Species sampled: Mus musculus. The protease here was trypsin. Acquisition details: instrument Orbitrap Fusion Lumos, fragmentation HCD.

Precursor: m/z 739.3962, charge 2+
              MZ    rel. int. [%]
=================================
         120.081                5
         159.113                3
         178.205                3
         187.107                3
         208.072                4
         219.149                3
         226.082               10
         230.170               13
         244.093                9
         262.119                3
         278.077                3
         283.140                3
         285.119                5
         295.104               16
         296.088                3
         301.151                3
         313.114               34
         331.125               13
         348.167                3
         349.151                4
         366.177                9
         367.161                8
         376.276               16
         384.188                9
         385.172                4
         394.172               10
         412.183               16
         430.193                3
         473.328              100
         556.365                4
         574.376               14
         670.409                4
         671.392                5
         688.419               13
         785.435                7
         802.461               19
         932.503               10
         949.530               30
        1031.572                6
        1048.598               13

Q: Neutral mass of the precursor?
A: Computed: 1476.778 Da. Method: (m/z − 1.00728) × 2.

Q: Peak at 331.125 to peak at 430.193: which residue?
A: Gap: 99.068 | Match: valine (V) | Residue mass: 99.068

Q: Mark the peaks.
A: 473.328 -> y2, 313.114 -> b3-18, 949.530 -> y6, 802.461 -> y5, 376.276 -> y1, 412.183 -> b4-18, 574.376 -> y3, 1048.598 -> y7, 331.125 -> b3, 230.170 -> whole tag, 688.419 -> y4, 226.082 -> b2-18, 932.503 -> y6-17, 244.093 -> b2, 785.435 -> y5-17, 1031.572 -> y7-17, 671.392 -> y4-17, 120.081 -> immonium F, 556.365 -> y3-18, 670.409 -> y4-18, 262.119 -> int. FN, 301.151 -> int. NSV, 283.140 -> int. NSV-18, 159.113 -> int. SV-28, 430.193 -> b4, 187.107 -> int. SV

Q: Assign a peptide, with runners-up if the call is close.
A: ENSVVFNNTPK[+229.1629]
P(correct): 99%

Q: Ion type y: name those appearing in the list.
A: y1, y2, y3, y4, y5, y6 and y7.

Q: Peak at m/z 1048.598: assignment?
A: The signal at m/z 1048.598 corresponds to y7, namely the last 7 residues (VFNNTPK), charge 1+.

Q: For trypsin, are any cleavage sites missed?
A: None were missed.